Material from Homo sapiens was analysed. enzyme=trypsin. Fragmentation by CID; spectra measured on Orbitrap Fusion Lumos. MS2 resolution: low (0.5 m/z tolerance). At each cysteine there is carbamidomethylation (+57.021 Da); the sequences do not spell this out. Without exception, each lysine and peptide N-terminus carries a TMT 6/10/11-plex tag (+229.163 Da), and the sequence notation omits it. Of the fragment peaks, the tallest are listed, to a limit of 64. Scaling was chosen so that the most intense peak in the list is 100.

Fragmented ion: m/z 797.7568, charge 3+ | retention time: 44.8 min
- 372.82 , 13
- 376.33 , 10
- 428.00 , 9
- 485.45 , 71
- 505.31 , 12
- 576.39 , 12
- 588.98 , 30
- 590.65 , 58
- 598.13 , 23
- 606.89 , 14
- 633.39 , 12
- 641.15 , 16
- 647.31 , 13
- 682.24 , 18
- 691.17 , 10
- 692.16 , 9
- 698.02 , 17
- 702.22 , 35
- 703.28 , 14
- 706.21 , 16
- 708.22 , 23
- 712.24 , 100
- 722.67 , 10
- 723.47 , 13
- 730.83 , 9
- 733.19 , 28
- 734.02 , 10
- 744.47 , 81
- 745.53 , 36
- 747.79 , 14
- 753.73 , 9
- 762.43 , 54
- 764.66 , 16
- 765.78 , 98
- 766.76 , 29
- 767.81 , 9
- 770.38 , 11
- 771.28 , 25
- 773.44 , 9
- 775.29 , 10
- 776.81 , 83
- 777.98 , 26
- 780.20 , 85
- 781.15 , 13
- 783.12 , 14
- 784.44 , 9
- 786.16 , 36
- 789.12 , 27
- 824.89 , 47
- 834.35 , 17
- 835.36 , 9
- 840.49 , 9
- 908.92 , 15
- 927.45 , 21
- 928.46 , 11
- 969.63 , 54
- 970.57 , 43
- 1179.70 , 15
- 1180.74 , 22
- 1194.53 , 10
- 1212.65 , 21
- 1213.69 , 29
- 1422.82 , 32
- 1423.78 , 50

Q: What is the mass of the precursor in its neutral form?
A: 2390.249 Da [(m/z − 1.00728) × 3].

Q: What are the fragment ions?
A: y1 +K 376.33, y2 +E 505.31, y3 +A 576.39, y4 +A 647.31, y5 +P 744.47, y5^2+ 372.82, y7 +PQ 969.63, y7^2+ 485.45, y9 +PL 1179.70, y9^2+ 590.65, y10^2+ +T 641.15, y12^2+ +PS 733.19, y13^2+ +S 776.81, b6 927.45, b9 +PST 1212.65, b9^2+ 606.89, b11 +PL 1422.82, b13^2+ +PQ 824.89, b15^2+ +PA 908.92, b11^2+ or b4 712.24, b5 or y14^2+ 840.49, y5 isotope 745.53, b6 isotope 928.46, y7 isotope 970.57

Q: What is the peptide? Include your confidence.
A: HTEDQSPSTPLPQPAAEK
Certainty: confident, 99%

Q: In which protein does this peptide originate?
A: Zinc finger protein 783 (ZNF783, Q6ZMS7), residues 15 to 32.

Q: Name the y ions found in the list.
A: y1, y2, y3, y4, y5, y7, y9, y10, y12 and y13.

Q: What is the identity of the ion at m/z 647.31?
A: That's y4 at m/z 647.31, in other words the last 4 residues (AAEK), charge 1+.